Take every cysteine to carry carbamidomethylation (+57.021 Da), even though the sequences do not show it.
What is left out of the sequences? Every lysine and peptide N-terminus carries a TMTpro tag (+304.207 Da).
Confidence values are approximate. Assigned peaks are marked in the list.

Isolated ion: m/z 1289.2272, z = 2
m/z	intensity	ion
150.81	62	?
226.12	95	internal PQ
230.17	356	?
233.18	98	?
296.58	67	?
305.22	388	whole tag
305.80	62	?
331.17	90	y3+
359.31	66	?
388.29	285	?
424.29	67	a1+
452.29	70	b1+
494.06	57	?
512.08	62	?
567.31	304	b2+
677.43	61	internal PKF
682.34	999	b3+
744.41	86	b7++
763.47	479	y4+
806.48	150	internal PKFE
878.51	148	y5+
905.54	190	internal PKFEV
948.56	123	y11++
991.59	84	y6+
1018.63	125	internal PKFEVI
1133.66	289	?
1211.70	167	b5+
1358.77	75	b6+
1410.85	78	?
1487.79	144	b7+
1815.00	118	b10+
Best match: FDDPKFEVIDKPQS 99%
PTMs: only the fixed ones | Precursor mass error: +3.5 ppm | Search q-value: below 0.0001 | From protein: ATP synthase peripheral stalk subunit F6, mitochondrial (Atp5pf, P97450) | Residues: 95-108 | Protein's organism: Mus musculus | Neutral mass: 2576.440 Da | Stretches of unproven order: P4-K5, P12-S14

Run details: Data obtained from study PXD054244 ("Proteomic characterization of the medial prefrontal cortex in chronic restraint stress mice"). The sample was taken from Mus musculus. Conditions of this sample: material: medial prefrontal cortex. enzyme=trypsin. Measured on Orbitrap Fusion Lumos.